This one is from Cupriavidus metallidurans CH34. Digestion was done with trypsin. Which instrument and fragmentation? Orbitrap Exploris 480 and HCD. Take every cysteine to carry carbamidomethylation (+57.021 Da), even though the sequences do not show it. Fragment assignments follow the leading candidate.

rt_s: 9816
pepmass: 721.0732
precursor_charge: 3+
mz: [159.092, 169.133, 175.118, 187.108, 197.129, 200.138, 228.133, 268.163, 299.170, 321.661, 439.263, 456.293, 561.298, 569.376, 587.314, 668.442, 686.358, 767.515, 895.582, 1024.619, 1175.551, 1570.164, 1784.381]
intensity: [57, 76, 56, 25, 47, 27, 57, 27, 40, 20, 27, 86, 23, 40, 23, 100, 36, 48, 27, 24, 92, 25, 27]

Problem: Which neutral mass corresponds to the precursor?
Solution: Applying (m/z − 1.00728) × 3 yields 2160.198 Da.

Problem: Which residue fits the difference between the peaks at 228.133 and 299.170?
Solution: The distance between the peaks is 71.037, which fits the residue mass of alanine (A), 71.037.

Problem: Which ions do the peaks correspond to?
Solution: 175.118 [y1], 456.293 [y4], 569.376 [y5], 668.442 [y6], 767.515 [y7], 895.582 [y8], 1024.619 [y9], 228.133 [b2], 299.170 [b3], 561.298 [b5], 439.263 [y4-17], 686.358 [b7-17], 200.138 [a2]

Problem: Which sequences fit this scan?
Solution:
1) LNAVYAASFSLEQVVLPALR (99%)